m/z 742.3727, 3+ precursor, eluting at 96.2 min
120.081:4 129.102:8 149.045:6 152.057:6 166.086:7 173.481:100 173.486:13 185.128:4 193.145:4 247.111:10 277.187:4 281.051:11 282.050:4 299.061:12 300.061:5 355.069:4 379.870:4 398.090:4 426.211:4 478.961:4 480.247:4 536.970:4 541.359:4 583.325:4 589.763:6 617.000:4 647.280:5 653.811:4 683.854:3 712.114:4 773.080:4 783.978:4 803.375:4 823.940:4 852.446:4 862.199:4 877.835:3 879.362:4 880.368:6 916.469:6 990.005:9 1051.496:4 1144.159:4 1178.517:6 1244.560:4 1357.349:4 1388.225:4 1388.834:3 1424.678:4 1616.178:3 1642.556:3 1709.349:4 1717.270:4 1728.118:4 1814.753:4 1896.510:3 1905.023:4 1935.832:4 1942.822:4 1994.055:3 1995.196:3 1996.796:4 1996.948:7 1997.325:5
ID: VM(ox)FEGILLKPAM(diox)VTPGADC(cam)K [40%]
Annotation: 120.08 [Imm-F], 129.10 [y1-H2O], 247.11 [b2], 589.76 [y11 2+], 647.28 [y6], 653.81 [y12 2+], 916.47 [y17 2+], 990.01 [y18 2+], 1178.52 [y11]

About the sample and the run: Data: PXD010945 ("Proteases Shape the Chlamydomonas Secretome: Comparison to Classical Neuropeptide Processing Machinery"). The sample derives from Chlamydomonas reinhardtii. Sample details: material: soluble secretome of mating gametes; extract: SDS-PAGE gel slice, tryptic digest. The digestion used trypsin. Data were collected with HCD fragmentation on Orbitrap Fusion.